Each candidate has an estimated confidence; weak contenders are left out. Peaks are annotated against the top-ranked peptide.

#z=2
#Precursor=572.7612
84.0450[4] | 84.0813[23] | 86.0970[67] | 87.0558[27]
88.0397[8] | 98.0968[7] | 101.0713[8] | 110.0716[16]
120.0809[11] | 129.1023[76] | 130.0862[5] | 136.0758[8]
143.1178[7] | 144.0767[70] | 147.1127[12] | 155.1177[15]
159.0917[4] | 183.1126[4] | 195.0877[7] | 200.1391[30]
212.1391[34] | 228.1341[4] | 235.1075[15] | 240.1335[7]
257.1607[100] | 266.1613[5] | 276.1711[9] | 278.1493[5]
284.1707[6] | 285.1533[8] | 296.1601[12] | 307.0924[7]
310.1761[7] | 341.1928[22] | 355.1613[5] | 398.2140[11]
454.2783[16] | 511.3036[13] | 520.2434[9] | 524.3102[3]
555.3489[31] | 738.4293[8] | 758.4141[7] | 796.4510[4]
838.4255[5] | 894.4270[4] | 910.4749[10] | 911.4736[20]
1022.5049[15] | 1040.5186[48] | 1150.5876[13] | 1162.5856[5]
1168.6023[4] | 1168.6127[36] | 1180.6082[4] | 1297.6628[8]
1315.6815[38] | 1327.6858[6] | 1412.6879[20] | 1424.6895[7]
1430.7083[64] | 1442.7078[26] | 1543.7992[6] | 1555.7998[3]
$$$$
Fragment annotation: y1-H2O 129.1023; immonium L/I 86.0970; immonium K-NH3 84.0813; y1 147.1127; immonium Y 136.0758; immonium D 88.0397; immonium Q 101.0713; y2 310.1761; b2 307.0924; y7 838.4255; y1-NH3 130.0862; immonium Q-NH3 84.0450; y4 524.3102
Best hit: (fo)-YDDAQTIYK
How sure: doubtful, 35%
Precursor neutral mass: 1143.508 Da

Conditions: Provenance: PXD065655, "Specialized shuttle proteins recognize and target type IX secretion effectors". organism=Flavobacterium johnsoniae. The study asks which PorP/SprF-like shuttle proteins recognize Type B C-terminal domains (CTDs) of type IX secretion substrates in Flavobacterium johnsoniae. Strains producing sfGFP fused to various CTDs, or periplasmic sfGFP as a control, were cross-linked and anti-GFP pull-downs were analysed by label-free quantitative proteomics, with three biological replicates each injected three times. The peptides come from proteins digested with trypsin. Which instrument? Q Exactive Plus. Fragment m/z values are singly charged equivalents where a charge could be assigned, and as recorded otherwise.